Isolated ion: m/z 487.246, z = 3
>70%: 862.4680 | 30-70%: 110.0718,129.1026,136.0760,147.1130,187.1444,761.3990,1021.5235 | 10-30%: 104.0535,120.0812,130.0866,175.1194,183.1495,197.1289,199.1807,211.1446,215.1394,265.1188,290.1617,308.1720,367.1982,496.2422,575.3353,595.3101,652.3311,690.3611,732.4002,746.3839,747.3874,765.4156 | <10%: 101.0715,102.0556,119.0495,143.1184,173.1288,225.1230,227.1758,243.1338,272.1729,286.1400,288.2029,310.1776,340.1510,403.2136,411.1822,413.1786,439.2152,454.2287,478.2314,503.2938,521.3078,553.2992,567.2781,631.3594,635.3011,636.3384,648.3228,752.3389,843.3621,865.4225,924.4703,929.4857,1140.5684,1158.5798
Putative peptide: MGLHPSEIVEGYK [almost certain]
Theoretical neutral mass: 1458.7177 Da
Matched intensity: 42%
Cleavages seen: 10 of 12
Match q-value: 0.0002
Protein match: CCT-theta (Tb10.6k15.2330, Q38AE5)
Location: 115-127
Organism: Trypanosoma brucei
Measured neutral mass: 1458.716 Da
Stretches of unproven order: M1-G2, S6-E7
Marked peaks: 147.1130: y1; 310.1776: y2; 367.1982: y3; 496.2422: y4; 595.3101: y5; 924.4703: y8; 1021.5235: y9; 1158.5798: y10; 636.3384: y11++; 439.2152: b4; 752.3389: b7; 865.4225: b8; 129.1026: y1-H2O; 130.0866: y1-NH3; 478.2314: y4-H2O; 454.2287: y8-NH3++; 1140.5684: y10-H2O; 286.1400: internal-VEG; 308.1720: internal-GLH; 102.0556: Imm-E; 104.0535: Imm-M; 110.0718: Imm-H; 136.0760: Imm-Y

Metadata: organism=Trypanosoma brucei. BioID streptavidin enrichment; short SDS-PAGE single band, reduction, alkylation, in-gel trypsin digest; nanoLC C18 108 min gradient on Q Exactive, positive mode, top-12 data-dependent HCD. Recorded for this sample: material: cells; time: bloodstream form. Digestion enzyme: trypsin. The data come from Q Exactive. Fragment m/z values are singly charged equivalents where a charge could be assigned, and as recorded otherwise.